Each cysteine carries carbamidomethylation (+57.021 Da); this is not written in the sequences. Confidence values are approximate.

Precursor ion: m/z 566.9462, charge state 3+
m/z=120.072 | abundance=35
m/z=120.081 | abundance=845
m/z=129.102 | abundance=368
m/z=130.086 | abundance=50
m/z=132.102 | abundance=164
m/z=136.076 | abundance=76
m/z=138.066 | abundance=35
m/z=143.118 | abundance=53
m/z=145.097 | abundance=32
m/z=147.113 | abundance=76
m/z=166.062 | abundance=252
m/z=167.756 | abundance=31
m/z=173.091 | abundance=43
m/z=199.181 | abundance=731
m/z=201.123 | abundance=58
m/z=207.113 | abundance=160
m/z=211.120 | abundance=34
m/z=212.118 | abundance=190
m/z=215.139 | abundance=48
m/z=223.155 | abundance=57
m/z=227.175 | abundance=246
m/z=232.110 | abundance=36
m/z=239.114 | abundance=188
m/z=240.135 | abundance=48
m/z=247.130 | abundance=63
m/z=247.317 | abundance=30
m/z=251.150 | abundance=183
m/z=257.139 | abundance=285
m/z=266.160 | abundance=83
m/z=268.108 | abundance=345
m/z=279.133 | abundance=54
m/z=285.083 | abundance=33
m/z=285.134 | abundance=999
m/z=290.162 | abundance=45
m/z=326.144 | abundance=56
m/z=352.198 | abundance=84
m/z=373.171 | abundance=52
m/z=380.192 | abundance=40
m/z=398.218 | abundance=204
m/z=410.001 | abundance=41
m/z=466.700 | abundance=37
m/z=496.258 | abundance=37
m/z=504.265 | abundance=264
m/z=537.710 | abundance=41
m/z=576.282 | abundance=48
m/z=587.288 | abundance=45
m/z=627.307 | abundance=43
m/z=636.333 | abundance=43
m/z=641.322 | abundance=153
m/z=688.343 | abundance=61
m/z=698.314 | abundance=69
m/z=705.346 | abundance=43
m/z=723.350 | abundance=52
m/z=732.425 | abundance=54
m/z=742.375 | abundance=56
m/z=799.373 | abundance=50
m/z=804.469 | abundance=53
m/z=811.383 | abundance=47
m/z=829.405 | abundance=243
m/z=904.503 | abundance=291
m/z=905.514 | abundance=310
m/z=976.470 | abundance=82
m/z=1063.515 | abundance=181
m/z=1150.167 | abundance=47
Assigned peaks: 132.10 is y1, 247.13 is y2, 504.27 is y4, 641.32 is y5, 742.38 is y6, 829.41 is y7, 976.47 is y8, 1063.52 is y9, 285.13 is b2, 398.22 is b3, 636.33 is b5, 723.35 is b6, 811.38 is y7-H2O, 705.35 is b6-H2O, 257.14 is a2, 211.12 is internal-TH-CO, 215.14 is internal-LT, 223.16 is internal-HL-CO, 239.11 is internal-TH, 251.15 is internal-HL, 266.16 is internal-HK, 326.14 is internal-THS, 352.20 is internal-HLT, 373.17 is internal-KED, 120.08 is imm. F
Possible peptides: {"FHLTHSFSTHKEDL": "99%"}
Modifications: none | Matched intensity: 51% | Bonds covered: 10 of 13 | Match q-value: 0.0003 | Source protein: Uncharacterized protein HP_0396 (HP_0396, O25157) | Organism: Helicobacter pylori | Precursor neutral mass: 1697.817 Da | Stretches of unproven order: F1-H2, T4-H5, K11-E12

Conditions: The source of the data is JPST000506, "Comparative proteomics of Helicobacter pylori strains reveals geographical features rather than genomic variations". Recorded for this sample: organism: Helicobacter pylori. The protease here was trypsin.